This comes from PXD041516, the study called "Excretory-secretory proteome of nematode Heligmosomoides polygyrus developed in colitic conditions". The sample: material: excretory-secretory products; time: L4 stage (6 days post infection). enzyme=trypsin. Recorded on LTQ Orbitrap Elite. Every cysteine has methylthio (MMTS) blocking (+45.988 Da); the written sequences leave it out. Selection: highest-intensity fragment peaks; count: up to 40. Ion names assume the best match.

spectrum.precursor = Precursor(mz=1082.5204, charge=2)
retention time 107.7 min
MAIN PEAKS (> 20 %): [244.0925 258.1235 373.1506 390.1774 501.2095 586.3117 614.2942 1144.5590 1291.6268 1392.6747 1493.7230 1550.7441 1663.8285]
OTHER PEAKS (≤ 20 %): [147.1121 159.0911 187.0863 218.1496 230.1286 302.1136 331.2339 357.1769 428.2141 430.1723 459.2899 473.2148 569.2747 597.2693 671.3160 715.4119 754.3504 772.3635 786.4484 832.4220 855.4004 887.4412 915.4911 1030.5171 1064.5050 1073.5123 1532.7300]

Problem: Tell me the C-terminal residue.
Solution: K, that is, lysine.

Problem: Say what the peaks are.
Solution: 1550.7441 y14+, 258.1235 b2+, 501.2095 b4+, 1392.6747 y12+, 1291.6268 y11+, 1144.5590 y10+, 614.2942 b5+, 373.1506 b3+, 1493.7230 y13+, 244.0925 internal DQ, 1663.8285 y15+, 218.1496 y2+, 786.4484 y7+, 1030.5171 y9+, 459.2899 y4+, 331.2339 y3+, 715.4119 y6+, 1073.5123 p-H2O++, 915.4911 y8+, 230.1286 a2+, 1532.7300 y14-H2O+, 430.1723 internal WDQ, 357.1769 internal DQL, 597.2693 b5-NH3+, 855.4004 b8-H2O+, 887.4412 y16-H2O++, 772.3635 b7+, 671.3160 b6+, 147.1121 y1+, 302.1136 internal WD, 159.0911 imm W, 754.3504 b7-H2O+, 832.4220 y15++, 473.2148 a4+

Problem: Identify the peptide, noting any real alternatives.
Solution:
1. AWDQLGTTFNDEAQQQLAK (99%)

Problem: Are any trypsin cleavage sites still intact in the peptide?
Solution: None present.